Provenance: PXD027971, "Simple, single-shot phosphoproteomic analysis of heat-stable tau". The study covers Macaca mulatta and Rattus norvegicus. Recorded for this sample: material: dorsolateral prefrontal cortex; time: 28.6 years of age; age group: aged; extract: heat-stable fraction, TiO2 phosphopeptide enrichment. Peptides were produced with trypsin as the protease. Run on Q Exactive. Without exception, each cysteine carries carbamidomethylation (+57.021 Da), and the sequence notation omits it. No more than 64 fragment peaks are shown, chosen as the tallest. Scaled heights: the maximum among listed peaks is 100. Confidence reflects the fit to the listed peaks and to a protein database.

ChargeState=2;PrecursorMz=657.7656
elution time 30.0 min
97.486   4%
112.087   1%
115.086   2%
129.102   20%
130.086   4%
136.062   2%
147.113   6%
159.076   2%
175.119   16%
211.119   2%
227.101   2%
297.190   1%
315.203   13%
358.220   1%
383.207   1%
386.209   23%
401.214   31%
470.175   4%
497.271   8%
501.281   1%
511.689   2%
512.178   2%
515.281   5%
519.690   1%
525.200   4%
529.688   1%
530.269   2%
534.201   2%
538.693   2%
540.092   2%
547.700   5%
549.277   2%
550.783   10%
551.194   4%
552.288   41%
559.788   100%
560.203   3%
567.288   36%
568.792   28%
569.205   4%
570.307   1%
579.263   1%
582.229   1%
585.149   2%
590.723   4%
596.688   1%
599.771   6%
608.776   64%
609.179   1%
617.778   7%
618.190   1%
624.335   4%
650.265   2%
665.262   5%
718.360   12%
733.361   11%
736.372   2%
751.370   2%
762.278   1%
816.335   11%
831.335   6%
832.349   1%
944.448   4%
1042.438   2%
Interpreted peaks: 112.09 is immonium R-NH3; 159.08 is b(2); 175.12 is y(1); 227.10 is int(PE); 358.22 is a(4); 383.21 is y(3)-H2O; 386.21 is b(4); 401.21 is y(3); 534.20 is y(8)-H2O++; 551.19 is y(4)-NH3; 552.29 is b(6)-H3PO4; 567.29 is y(5)-H3PO4; 608.78 is prec-H3PO4++; 650.27 is b(6); 665.26 is y(5); 816.34 is b(8)-H3PO4; 831.34 is y(7)-H3PO4; 1042.44 is b(10)-H3PO4
Top hit: SAARPS[+79.9663]PS[+79.9663]PER [secure, 99%]
Monoisotopic mass: 1313.5166 Da | Share of listed intensity explained: 45% | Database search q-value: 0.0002 | Residues the ladder does not order: S1-A2, A3-R4, P5-S6, P7-S8, P9-E10